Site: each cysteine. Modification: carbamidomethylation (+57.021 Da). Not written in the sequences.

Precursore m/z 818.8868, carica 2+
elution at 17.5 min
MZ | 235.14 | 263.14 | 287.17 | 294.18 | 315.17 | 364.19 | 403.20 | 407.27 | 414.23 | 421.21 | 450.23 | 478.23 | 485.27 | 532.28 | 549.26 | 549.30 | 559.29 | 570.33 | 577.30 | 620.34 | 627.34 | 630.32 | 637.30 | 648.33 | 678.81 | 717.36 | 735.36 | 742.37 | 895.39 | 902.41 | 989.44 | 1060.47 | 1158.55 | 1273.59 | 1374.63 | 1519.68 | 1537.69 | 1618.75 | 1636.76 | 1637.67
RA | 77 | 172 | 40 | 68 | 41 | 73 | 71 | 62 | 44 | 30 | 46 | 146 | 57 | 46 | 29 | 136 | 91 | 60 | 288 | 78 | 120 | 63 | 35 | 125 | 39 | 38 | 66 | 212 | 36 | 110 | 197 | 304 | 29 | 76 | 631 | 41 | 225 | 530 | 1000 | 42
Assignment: VYTGGVASCN[Deamidated]GYLFK
Estimated probability: 99%
Other candidates: none found
Modified residues: deamidation on N10; Calculated monoisotopic mass: 1635.7603 Da; Precursor mass error: -0.8 ppm; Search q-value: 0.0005; Organism: Akkermansia muciniphila; Measured neutral mass: 1635.759 Da; Order not fixed by the main ion series: F14-K15
Peak assignments: a2 at 235.14 | b2 at 263.14 | y2 at 294.18 | internal TGGV at 315.17 | b3 at 364.19 | b4-18 at 403.20 | y3 at 407.27 | b4 at 421.21 | a5 at 450.23 | b5 at 478.23 | a6 at 549.30 | b6-18 at 559.29 | y4 at 570.33 | b6 at 577.30 | a7 at 620.34 | y5 at 627.34 | b7-18 at 630.32 | y12^2+ at 637.30 | b7 at 648.33 | y13-18^2+ at 678.81 | b8-18 at 717.36 | b8 at 735.36 | y6 at 742.37 | b9 at 895.39 | y7 at 902.41 | y8 at 989.44 | y9 at 1060.47 | y12 at 1273.59 | y13 at 1374.63 | y14-18 at 1519.68 | y14 at 1537.69 | prec at 1636.76

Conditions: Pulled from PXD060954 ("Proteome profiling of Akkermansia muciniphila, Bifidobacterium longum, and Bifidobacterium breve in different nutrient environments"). Sample organism: Akkermansia muciniphila ATCC BAA-835. Recorded for this sample: strain: ATCC BAA-835; treatment: monoculture; medium: BHI base medium; material: cell pellet; time: 24 h. Proteolytic enzyme: trypsin. The peptides were measured on timsTOF Pro.